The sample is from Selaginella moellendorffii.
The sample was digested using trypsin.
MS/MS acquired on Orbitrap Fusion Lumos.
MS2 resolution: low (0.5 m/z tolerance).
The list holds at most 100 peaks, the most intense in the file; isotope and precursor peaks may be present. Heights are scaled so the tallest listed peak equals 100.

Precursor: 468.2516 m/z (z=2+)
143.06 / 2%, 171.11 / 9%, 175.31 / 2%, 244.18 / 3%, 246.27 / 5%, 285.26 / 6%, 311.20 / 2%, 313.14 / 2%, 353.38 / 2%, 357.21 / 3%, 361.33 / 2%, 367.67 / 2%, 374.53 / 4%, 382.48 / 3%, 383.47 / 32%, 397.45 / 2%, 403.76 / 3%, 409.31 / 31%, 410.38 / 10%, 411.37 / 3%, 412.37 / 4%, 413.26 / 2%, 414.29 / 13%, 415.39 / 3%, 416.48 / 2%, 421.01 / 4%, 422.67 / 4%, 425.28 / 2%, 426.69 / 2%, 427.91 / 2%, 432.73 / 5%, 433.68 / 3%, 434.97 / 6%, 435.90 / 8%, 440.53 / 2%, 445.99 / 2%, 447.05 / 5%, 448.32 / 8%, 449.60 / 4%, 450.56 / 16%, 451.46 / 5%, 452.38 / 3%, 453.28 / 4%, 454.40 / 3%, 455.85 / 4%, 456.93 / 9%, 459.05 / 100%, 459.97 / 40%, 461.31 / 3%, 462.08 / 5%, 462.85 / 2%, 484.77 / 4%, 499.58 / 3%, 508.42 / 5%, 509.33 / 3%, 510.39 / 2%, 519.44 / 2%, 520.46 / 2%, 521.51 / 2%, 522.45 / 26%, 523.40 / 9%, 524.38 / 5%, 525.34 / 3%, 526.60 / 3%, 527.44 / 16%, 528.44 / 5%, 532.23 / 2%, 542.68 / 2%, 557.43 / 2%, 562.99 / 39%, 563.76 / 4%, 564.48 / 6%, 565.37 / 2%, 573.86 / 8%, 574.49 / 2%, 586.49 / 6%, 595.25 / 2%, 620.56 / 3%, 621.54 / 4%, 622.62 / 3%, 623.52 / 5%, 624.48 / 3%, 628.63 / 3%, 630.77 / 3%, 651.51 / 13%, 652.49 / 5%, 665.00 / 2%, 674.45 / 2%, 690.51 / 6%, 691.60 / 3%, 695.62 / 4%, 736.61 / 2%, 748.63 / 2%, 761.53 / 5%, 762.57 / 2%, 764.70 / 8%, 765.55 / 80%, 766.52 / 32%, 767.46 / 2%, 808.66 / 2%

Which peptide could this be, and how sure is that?
AVNEIYAR - 99%

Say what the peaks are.
171.11 = b2, 246.27 = y2, 285.26 = b3, 383.47 = y6(2+), 409.31 = y3, 410.38 = y3 isotope, 414.29 = b4, 415.39 = b4 isotope, 459.05 = p-H2O(2+), 522.45 = y4, 523.40 = y4 isotope, 527.44 = b5, 528.44 = b5 isotope, 651.51 = y5, 652.49 = y5 isotope, 690.51 = b6, 691.60 = b6 isotope, 761.53 = b7, 762.57 = b7 isotope, 765.55 = y6, 766.52 = y6 isotope

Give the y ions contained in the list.
y2, y3, y4, y5 and y6.